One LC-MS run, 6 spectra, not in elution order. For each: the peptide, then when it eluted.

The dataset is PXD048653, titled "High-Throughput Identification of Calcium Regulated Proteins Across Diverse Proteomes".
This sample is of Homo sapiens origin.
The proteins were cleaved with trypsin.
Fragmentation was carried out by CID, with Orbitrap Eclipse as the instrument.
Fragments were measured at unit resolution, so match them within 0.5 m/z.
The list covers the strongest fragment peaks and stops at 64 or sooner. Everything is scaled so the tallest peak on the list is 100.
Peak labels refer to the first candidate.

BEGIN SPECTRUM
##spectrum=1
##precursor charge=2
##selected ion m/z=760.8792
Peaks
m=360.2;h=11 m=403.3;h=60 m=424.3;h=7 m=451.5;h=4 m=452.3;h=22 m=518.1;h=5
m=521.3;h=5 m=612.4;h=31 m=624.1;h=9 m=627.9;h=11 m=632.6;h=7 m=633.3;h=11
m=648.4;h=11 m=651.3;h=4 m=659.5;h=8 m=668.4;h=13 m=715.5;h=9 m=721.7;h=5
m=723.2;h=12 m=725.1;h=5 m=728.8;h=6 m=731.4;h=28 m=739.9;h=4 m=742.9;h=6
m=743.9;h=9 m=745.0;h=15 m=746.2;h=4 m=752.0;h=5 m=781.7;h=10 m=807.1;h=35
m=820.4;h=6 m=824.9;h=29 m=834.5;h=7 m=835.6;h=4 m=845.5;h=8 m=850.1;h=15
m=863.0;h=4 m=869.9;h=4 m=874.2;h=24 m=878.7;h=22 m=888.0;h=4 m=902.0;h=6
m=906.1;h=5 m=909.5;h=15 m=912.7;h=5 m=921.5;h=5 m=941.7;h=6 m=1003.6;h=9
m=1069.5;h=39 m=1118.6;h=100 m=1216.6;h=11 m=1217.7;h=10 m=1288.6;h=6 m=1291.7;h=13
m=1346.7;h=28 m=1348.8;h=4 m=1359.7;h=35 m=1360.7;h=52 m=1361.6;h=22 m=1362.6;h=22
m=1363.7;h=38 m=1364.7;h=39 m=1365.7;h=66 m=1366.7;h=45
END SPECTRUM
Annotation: y3 at 403.3; y7 at 909.5; y8 at 1069.5; b1 at 452.3; b2 at 612.4; b5 at 1003.6; b6 at 1118.6; b7 at 1217.7; b8 at 1346.7; y5-NH3 at 648.4; a1 at 424.3; a3 at 731.4; p-H2O(2+) at 752.0
Suggested sequence: [TMTpro]-FC[Carbamidomethyl]FPFDVER
Estimated confidence: firm
Retention time: 133.8 min

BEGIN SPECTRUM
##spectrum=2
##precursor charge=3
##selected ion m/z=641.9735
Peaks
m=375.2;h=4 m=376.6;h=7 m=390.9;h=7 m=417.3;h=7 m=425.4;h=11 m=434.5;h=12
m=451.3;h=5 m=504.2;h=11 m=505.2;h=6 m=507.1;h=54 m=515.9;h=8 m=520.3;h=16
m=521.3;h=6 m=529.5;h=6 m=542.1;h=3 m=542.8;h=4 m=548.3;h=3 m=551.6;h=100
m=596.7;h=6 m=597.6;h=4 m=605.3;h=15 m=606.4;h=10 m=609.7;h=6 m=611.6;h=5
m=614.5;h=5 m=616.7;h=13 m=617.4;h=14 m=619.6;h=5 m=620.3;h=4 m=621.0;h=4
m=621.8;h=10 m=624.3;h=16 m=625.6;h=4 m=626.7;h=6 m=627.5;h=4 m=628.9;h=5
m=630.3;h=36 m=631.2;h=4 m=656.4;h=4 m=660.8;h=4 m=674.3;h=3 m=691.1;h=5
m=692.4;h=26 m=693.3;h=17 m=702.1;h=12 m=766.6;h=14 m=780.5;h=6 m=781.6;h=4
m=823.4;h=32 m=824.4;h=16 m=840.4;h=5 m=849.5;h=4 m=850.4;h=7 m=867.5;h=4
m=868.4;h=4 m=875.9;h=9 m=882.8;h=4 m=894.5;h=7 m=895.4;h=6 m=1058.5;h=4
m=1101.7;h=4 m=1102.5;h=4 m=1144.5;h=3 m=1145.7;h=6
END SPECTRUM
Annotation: y3 at 375.2; y4 at 504.2; y5 at 605.3; y6 at 692.4; y7 at 823.4; y8 at 894.5; y10 at 1144.5; b2 at 520.3; b3 at 617.4; b4 at 780.5; b5 at 867.5; b5(2+) at 434.5; b7 at 1101.7; b7(2+) at 551.6; b8(2+) at 616.7; b13(2+) at 875.9; b5-H2O at 849.5; b5-NH3 at 850.4; b11-H2O(2+) at 766.6; b2 M+1 at 521.3; y7 M+1 at 824.4
Suggested sequence: [TMTpro]-TNPYSYAMSTEEAR
Estimated confidence: firm
Retention time: 54.0 min

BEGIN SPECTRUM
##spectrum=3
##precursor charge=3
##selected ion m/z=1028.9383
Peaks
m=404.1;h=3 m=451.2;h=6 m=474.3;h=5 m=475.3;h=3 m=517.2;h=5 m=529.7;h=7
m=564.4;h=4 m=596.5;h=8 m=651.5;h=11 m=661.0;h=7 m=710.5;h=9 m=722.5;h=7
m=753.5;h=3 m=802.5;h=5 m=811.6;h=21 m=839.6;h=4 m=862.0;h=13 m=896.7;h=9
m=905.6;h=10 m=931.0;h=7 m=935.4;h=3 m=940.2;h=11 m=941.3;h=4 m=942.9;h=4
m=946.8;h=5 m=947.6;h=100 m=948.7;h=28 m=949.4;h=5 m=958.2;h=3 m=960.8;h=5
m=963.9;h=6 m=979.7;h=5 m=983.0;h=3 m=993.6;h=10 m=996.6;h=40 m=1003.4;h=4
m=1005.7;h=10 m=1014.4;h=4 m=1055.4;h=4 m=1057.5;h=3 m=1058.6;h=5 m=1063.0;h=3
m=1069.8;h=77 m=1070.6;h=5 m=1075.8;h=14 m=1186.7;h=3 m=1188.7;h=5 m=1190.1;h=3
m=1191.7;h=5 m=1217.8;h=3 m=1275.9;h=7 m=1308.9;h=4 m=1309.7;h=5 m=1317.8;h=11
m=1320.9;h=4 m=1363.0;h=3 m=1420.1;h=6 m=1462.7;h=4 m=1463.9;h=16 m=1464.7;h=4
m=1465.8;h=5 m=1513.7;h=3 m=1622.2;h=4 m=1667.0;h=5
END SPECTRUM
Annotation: y2 at 564.4; y3 at 651.5; y4 at 722.5; y6 at 947.6; y7 at 1075.8; y8 at 1188.7; y9 at 1275.9; y10 at 1363.0; y11 at 1463.9; b5(2+) at 596.5; b6 at 1320.9; b6(2+) at 661.0; b7 at 1420.1; b7(2+) at 710.5; b9(2+) at 811.6; b10(2+) at 862.0; b11(2+) at 905.6; b13(2+) at 1005.7; b14(2+) at 1069.8; b17(2+) at 1217.8; b19(2+) at 1317.8; b11-H2O(2+) at 896.7; b12-H2O(2+) at 940.2; b13-H2O(2+) at 996.6; b19-H2O(2+) at 1308.9; y6 M+1 at 948.7
Suggested sequence: [TMTpro]-VLK[TMTpro]IEEVSDTSSLQPQASLK[TMTpro]
Estimated confidence: firm
Retention time: 116.8 min

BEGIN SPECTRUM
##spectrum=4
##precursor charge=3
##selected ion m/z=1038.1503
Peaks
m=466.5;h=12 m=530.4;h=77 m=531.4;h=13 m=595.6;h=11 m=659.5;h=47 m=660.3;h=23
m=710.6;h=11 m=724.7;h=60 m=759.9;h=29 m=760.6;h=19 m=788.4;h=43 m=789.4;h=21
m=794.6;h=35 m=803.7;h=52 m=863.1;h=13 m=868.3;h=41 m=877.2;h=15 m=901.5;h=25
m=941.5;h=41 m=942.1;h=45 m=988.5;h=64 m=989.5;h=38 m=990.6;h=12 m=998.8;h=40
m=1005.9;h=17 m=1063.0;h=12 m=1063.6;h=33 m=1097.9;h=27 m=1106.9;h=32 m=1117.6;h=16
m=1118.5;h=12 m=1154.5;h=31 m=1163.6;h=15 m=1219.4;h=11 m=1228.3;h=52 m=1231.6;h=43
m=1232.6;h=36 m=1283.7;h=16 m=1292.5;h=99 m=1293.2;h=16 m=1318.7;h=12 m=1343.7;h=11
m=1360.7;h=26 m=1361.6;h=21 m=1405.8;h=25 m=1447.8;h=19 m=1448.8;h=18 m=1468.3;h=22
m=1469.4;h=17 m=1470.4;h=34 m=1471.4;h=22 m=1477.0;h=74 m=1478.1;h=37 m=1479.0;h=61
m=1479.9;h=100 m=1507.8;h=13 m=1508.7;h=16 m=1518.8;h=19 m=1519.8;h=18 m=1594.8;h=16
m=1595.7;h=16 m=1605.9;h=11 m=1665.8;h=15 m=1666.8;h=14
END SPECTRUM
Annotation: y4 at 530.4; y5 at 659.5; y6 at 788.4; y7 at 901.5; y8 at 988.5; y9 at 1117.6; y10 at 1231.6; y11 at 1360.7; y12 at 1507.8; y13 at 1594.8; y14 at 1665.8; b5(2+) at 466.5; b7(2+) at 595.6; b8 at 1318.7; b9 at 1447.8; b9(2+) at 724.7; b10 at 1518.8; b10(2+) at 759.9; b11 at 1605.9; b11(2+) at 803.7; b12(2+) at 877.2; b13(2+) at 941.5; b14(2+) at 998.8; b15(2+) at 1063.0; b16(2+) at 1106.9; b19(2+) at 1292.5; y11-NH3 at 1343.7; b11-H2O(2+) at 794.6; y4 M+1 at 531.4; y5 M+1 at 660.3; y6 M+1 at 789.4; y8 M+1 at 989.5; y9 M+1 at 1118.5; y10 M+1 at 1232.6; y11 M+1 at 1361.6; b9 M+1 at 1448.8; b10 M+1 at 1519.8; y13 M+1 at 1595.7; y14 M+1 at 1666.8
Suggested sequence: [TMTpro]-VIREEEEEEASFENESIEEPEER
Estimated confidence: firm
Retention time: 80.3 min

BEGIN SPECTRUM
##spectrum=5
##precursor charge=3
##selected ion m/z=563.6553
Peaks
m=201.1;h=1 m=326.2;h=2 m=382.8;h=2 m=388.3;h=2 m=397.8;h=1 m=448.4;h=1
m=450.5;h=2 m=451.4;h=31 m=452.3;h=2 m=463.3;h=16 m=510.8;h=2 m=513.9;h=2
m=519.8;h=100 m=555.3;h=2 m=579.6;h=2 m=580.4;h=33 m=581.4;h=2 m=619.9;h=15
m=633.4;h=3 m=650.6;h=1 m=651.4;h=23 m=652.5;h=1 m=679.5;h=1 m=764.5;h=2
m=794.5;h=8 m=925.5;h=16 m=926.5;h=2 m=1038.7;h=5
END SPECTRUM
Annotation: y1 at 451.4; y2 at 580.4; y4 at 764.5; y4(2+) at 382.8; b5 at 925.5; b7(2+) at 555.3; y2 M+1 at 581.4; b5 M+1 at 926.5
Suggested sequence: [TMTpro]-FVLTC[Carbamidomethyl]PSEK[TMTpro]
Estimated confidence: firm
Retention time: 127.1 min

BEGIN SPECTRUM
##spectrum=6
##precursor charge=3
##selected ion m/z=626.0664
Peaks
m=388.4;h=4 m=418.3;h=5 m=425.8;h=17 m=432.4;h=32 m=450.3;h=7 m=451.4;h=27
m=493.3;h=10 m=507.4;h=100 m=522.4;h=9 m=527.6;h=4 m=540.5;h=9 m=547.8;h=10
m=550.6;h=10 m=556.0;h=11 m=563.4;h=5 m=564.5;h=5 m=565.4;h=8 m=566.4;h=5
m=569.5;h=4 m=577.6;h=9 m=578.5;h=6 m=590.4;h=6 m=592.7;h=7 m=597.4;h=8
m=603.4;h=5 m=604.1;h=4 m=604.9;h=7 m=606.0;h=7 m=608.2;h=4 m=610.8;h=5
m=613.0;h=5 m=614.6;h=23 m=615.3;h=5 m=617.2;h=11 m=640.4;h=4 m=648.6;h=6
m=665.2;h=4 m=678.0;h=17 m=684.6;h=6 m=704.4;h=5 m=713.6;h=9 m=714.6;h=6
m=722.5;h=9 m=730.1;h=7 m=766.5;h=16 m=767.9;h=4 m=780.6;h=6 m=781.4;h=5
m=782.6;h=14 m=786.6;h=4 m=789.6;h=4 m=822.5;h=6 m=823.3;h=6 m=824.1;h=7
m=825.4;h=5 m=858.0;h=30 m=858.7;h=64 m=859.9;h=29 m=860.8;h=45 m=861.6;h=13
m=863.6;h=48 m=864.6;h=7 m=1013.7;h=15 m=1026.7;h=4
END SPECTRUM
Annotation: y1 at 451.4; y2 at 522.4; y4 at 766.5; y5 at 863.6; y5(2+) at 432.4; y6 at 1026.7; y7(2+) at 730.1; b1 at 418.3; b2(2+) at 425.8; b3 at 1013.7; b3(2+) at 507.4; b4(2+) at 556.0; b6(2+) at 678.0; b7(2+) at 713.6; y5 M+1 at 864.6
Suggested sequence: [TMTpro]-LK[TMTpro]YPPFAK[TMTpro]
Estimated confidence: firm
Retention time: 79.8 min